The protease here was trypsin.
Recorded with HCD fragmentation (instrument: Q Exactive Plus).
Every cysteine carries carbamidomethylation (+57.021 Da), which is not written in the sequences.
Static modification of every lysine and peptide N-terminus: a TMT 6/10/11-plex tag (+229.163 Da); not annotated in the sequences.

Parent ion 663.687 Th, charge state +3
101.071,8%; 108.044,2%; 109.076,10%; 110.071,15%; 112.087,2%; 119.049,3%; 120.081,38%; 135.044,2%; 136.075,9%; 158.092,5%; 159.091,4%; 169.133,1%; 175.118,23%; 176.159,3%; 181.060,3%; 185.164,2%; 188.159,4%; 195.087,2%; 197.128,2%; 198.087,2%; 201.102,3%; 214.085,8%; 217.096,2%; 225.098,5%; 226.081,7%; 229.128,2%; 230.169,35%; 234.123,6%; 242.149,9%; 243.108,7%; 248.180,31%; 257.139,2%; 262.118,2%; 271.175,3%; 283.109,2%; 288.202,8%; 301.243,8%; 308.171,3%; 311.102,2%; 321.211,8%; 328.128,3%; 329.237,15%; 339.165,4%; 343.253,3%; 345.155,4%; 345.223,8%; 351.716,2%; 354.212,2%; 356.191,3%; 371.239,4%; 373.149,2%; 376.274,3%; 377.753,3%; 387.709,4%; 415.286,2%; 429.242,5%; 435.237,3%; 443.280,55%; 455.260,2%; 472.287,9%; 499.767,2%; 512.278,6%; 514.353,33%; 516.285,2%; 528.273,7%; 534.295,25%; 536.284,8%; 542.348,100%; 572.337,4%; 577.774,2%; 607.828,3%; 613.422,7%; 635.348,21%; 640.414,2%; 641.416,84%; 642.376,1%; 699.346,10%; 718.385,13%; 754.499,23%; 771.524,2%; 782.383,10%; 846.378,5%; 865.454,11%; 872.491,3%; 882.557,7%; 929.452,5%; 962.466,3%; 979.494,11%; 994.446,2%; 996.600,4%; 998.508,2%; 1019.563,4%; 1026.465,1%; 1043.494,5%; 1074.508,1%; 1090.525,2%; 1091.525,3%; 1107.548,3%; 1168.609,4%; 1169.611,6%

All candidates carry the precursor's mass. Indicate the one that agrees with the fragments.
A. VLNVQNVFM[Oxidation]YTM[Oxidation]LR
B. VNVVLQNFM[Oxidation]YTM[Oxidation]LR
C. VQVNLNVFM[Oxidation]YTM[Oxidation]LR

Candidate B. Matching the b and y ions to the spectrum gives 8 for A, 13 for B and 8 for C.

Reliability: near certain
Fragment annotation:
542.348 b3
641.416 b4
443.280 b2
120.081 F immonium
230.169 cleaved tag
514.353 a3
175.118 y1
754.499 b5
635.348 y5-CH4SO
329.237 b1
782.383 y6-CH4SO
699.346 y5
242.149 internal LQ
136.075 Y immonium
472.287 y4-CH4SO
301.243 a1
101.071 Q immonium
288.202 y2
536.284 y4
243.108 internal QN
882.557 b6
613.422 a4
234.123 internal NF-CO
158.092 y1-NH3
929.452 y7-CH4SO
1043.494 y8-CH4SO
846.378 y6
371.239 y3-CH4SO
996.600 b7
435.237 y3
356.191 internal LQN
271.175 y2-NH3
262.118 internal NF
283.109 internal M[Oxidation]Y-CO
455.260 internal VLQN
311.102 internal M[Oxidation]Y
415.286 a2
112.087 R-NH3 immonium